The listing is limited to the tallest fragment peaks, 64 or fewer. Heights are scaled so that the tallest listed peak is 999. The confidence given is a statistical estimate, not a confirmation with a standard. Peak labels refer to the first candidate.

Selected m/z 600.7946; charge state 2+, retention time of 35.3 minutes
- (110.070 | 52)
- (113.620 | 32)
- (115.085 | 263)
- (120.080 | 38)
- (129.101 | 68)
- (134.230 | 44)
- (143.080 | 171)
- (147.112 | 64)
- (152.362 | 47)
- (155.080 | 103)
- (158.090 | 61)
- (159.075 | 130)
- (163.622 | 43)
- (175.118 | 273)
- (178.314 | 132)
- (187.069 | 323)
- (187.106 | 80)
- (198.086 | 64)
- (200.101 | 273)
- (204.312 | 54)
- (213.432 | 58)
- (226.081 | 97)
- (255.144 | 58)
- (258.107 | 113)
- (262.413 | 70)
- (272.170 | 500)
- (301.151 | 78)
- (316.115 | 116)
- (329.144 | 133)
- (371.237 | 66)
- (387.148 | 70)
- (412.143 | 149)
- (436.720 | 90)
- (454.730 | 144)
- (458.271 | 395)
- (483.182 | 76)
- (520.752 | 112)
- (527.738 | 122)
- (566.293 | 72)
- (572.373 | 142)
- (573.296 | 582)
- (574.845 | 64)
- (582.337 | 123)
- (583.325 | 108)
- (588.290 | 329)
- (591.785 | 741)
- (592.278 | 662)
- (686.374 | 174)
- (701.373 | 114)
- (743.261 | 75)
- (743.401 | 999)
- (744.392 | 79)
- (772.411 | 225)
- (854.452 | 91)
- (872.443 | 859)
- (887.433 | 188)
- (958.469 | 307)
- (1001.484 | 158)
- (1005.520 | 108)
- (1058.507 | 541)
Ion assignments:
m/z 175.118: y1 +R
m/z 272.170: y2 +P
m/z 371.237: y3 +V
m/z 458.271: y4 +S
m/z 573.296: y5 +D
m/z 686.374: y6 +L
m/z 743.401: y7 +G
m/z 872.443: y8 +E
m/z 436.720: y8++
m/z 1001.484: y9 +E
m/z 1058.507: y10 +G
m/z 143.080: b2 +AA
m/z 200.101: b3 +G
m/z 329.144: b4 +E
m/z 158.090: y1-NH3
m/z 255.144: y2-NH3
m/z 520.752: y10-H2O++
m/z 115.085: a2
m/z 301.151: a4
m/z 591.785: p-H2O++
m/z 592.278: p-NH3++
m/z 159.075: internal GE-CO
m/z 187.069: internal GE
m/z 187.106: internal SV
m/z 258.107: internal AGE
m/z 316.115: internal GEE
m/z 387.148: internal AGEE
Best candidate: AAGEEGLDSVPR
Est. probability: 0.99
Alternatives: none
Formula: C49H81N15O20 | Monoisotopic mass: 1199.5782 Da | Precursor error: -3.0 ppm | From protein: Golgi apparatus membrane protein TVP38 (FGENESH: predicted gene_3.446, A0A0K3C8S1) | Location: 359-370

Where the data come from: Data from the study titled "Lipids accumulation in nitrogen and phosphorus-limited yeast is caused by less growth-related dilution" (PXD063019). Species listed for the study: Yarrowia lipolytica and Rhodotorula toruloides. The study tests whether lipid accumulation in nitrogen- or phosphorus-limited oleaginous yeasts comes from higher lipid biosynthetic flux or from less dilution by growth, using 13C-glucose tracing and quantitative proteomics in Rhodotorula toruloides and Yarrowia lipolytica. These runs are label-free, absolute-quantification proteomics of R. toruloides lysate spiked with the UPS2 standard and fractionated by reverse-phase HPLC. Recorded for this sample: strain: IFO0880; material: cells; method: label-free data-dependent acquisition, Orbitrap Fusion Lumos. Protease: trypsin. The fragmentation method was HCD.